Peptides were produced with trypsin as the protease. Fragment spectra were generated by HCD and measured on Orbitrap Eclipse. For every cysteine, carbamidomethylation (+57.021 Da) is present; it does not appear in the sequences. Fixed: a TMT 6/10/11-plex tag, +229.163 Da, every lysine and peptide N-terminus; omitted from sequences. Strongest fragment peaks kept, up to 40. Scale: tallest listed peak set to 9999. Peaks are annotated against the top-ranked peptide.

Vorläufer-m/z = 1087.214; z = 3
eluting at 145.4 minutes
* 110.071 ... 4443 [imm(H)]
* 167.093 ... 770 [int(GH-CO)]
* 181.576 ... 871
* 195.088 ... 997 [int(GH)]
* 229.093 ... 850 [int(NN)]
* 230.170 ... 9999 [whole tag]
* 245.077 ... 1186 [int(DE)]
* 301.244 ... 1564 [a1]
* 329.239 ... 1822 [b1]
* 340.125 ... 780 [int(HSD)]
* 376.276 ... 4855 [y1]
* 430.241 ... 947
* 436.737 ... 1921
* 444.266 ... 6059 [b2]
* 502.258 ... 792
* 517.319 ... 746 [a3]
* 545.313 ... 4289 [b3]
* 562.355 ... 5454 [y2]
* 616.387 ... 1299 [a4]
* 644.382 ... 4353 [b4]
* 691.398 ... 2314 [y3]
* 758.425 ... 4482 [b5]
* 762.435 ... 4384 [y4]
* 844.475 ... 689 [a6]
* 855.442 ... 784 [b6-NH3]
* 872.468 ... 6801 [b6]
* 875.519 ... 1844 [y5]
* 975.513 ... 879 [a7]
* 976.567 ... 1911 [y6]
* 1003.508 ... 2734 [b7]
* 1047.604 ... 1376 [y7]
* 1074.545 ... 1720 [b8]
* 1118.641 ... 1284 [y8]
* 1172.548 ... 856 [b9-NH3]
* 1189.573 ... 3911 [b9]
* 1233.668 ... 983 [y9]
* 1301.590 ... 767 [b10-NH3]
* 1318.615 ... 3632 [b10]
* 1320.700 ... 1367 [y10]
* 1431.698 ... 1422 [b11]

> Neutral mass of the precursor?
The expression (m/z − 1.00728) × 3 evaluates to 3258.620 Da.

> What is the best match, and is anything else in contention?
VDTVNNMADELINSGHSDAATIAEWK
Certainty: 0.99

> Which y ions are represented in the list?
y1, y2, y3, y4, y5, y6, y7, y8, y9 and y10.

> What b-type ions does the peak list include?
b1, b2, b3, b4, b5, b6, b7, b8, b9, b10 and b11.

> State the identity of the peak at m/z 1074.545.
The peak at m/z 1074.545 is assigned to b8, which represents the first 8 residues (VDTVNNMA), charge 1+.

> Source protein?
Spectrin beta chain, non-erythrocytic 1 (Sptbn1, Q62261), residues 1755 to 1780.